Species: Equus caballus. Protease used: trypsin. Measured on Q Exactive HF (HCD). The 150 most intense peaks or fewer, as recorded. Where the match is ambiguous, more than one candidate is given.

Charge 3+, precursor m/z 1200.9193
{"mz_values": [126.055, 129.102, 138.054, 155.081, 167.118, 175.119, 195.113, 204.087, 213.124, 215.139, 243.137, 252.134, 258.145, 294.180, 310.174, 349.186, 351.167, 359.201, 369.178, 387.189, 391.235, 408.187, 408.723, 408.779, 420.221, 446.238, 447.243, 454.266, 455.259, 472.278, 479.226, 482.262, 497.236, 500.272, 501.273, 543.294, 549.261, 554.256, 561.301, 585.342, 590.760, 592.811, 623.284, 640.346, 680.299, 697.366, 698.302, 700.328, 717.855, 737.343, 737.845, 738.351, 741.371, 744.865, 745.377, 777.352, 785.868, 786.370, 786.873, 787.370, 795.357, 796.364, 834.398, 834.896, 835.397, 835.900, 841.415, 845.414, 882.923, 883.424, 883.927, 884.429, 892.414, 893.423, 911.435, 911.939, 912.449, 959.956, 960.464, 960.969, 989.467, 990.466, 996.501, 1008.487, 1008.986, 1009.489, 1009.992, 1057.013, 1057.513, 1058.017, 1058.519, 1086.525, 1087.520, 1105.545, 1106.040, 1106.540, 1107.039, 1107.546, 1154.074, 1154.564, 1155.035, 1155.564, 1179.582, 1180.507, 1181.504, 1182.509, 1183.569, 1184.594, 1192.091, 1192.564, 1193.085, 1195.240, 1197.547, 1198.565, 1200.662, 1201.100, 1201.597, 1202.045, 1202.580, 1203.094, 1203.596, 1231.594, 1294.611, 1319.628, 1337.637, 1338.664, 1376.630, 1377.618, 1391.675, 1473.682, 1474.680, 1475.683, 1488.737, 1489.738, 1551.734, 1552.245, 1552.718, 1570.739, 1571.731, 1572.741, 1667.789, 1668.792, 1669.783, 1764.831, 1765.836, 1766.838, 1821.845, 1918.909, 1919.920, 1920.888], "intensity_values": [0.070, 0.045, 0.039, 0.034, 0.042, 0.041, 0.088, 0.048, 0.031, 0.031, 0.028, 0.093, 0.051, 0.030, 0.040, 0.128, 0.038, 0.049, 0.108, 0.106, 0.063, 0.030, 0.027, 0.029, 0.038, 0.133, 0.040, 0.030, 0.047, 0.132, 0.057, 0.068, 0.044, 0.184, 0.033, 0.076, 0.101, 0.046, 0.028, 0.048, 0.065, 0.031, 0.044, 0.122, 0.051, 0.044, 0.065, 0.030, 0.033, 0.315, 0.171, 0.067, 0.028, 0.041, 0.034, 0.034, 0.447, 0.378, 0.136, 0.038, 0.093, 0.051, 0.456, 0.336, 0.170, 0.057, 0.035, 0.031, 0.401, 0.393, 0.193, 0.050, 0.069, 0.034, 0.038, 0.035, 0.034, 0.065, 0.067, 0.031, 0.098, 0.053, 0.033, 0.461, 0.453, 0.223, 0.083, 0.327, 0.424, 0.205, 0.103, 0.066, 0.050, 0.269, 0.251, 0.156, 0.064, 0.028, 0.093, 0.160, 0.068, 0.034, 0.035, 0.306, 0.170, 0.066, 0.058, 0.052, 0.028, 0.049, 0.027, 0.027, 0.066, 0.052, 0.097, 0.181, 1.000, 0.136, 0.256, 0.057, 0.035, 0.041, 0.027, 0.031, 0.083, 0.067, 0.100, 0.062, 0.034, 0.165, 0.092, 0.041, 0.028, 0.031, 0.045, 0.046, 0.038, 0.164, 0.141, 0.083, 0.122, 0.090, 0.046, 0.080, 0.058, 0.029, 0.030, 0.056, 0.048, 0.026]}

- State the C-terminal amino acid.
  Arginine, R.

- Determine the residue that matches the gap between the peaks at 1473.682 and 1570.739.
  Observed 97.057, residue mass 97.053, matched to proline (P).

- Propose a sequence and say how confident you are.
  ELSGLPSGPSAGSGPPPPPPGPPPPPVPTSSGSDESASR
Estimated confidence: confident

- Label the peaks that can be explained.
  155.081 GP internal | 167.118 PP-CO internal | 175.119 y1 | 195.113 PP internal | 215.139 a2 | 243.137 b2 | 252.134 GPP internal | 258.145 LSG internal | 294.180 PPV internal | 349.186 GPPP internal | 369.178 b4-H2O | 387.189 b4 | 391.235 PPPV internal | 420.221 y4 | 446.238 PPPPG internal | 447.243 PPPPG internal 13C | 472.278 a5 | 482.262 b5-H2O | 497.236 PSGPSA internal | 500.272 b5 | 501.273 b5 13C | 543.294 PPPPPG internal | 549.261 y5 | 585.342 PPPPPV internal | 590.760 y12^2 | 680.299 y14-NH3^2 | 737.343 y15^2 | 737.845 y15^2 13C | 738.351 y15^2 13C2 | 741.371 b8 | 777.352 y16-NH3^2 | 785.868 y16^2 | 786.370 y16^2 13C | 786.873 y16^2 13C2 | 787.370 y16^2 13C3 | 834.398 y17^2 | 834.896 y17^2 13C | 835.397 y17^2 13C2 | 835.900 y17^2 13C3 | 882.923 y18^2 | 883.424 y18^2 13C | 883.927 y18^2 13C2 | 884.429 y18^2 13C3 | 911.435 y19^2 | 911.939 y19^2 13C | 912.449 y19^2 13C2 | 959.956 y20^2 | 960.464 y20^2 13C | 960.969 y20^2 13C2 | 996.501 b11 | 1008.487 y21^2 | 1008.986 y21^2 13C | 1009.489 y21^2 13C2 | 1009.992 y21^2 13C3 | 1057.013 y22^2 | 1057.513 y22^2 13C | 1058.017 y22^2 13C2 | 1058.519 y22^2 13C3 | 1105.545 y23^2 | 1106.040 y23^2 13C | 1106.540 y23^2 13C2 | 1107.039 y23^2 13C3 | 1154.074 y24^2 | 1179.582 b14-H2O | 1180.507 y12 | 1181.504 y12 13C | 1182.509 y12 13C2 | 1195.240 precursor-NH3^3 | 1202.580 y25^2 | 1294.611 b15 | 1338.664 y29^2 | 1376.630 y14 | 1391.675 b16 | 1473.682 y15 | 1474.680 y15 13C | 1475.683 y15 13C2 | 1488.737 b17 | 1489.738 b17 13C | 1552.718 y16-H2O | 1570.739 y16 | 1571.731 y16 13C | 1572.741 y16 13C2 | 1667.789 y17 | 1668.792 y17 13C | 1669.783 y17 13C2 | 1764.831 y18 | 1765.836 y18 13C | 1766.838 y18 13C2 | 1821.845 y19 | 1918.909 y20 | 1919.920 y20 13C

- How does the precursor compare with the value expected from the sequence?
  The computed m/z is 1200.9199; the error is therefore -0.5 ppm.